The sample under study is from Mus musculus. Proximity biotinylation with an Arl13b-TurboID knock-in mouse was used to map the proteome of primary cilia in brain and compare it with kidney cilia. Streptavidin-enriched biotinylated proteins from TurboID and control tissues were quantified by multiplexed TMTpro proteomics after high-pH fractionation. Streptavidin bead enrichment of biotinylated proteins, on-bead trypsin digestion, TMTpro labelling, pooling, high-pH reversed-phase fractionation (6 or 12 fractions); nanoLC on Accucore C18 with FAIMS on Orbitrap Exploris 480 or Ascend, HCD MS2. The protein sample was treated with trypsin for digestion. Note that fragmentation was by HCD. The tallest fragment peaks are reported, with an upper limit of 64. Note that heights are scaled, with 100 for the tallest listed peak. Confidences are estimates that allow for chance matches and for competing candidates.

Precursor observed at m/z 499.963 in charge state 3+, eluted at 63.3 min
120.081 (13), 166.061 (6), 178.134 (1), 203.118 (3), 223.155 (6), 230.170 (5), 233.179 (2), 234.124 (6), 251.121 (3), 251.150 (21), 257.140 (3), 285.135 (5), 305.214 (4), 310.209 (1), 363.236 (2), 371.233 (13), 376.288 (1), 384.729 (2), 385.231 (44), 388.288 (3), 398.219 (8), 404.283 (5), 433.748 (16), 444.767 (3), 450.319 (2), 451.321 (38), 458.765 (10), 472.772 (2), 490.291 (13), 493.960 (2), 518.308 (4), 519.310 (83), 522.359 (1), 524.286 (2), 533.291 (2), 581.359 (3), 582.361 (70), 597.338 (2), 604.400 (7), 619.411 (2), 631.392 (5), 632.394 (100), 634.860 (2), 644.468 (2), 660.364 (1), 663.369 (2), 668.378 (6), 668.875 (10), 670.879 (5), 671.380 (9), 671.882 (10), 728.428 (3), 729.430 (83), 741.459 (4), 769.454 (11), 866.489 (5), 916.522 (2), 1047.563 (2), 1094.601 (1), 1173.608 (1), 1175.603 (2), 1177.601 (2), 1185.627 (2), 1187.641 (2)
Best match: [TMTpro]-VDLHFMK[TMTpro]
Confidence: very high
PTMs: a TMTpro tag on the N-terminus and a TMTpro tag on K7
Elemental formula: C57[13C]14H114N12[15N]4O16S
Theoretical neutral mass: 1496.8671 Da
Peak identities: 451.321 is y1, 582.361 is y2, 729.430 is y3, 866.489 is y4, 433.748 is y4²⁺, 490.291 is y5²⁺, 1094.601 is y6, 404.283 is b1, 519.310 is b2, 632.394 is b3, 769.454 is b4, 385.231 is b4²⁺, 916.522 is b5, 458.765 is b5²⁺, 1047.563 is b6, 524.286 is b6²⁺, 376.288 is a1, 604.400 is a3, 741.459 is a4, 493.960 is precursor-H2O³⁺, 223.155 is internal LH-CO, 251.150 is internal LH, 257.140 is internal HF-CO, 285.135 is internal HF, 398.219 is internal LHF, 120.081 is immonium F, 305.214 is tag ion